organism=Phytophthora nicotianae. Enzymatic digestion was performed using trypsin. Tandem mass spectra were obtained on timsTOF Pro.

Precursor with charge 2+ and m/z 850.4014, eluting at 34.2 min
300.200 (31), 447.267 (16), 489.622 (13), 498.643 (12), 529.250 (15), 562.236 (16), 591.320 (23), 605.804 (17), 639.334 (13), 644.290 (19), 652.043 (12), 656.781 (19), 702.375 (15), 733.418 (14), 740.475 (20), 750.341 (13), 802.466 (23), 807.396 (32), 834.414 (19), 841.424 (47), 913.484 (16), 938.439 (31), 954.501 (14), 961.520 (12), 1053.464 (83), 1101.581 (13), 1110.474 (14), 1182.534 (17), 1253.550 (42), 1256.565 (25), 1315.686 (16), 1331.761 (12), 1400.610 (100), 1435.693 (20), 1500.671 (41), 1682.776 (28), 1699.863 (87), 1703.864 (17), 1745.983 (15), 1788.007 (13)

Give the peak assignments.
y5 591.320, y7 +TD 807.396, y8 +M 938.439, y9 +D 1053.464, y11 +AE 1253.550, y12 +F 1400.610, y13^2 +V 750.341, b4 447.267

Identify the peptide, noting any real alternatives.
1. TVVFAEDMTDAMLEK (confident)

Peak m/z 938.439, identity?
m/z: 938.439 | Ion: y8 | Description: the last 8 residues (MTDAMLEK), charge 1+

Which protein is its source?
Dynein light chain (AM587_10013901, W2H936), residues 12 to 26.

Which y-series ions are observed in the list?
y5, y7, y8, y9, y11, y12 and y13.

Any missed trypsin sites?
No, none.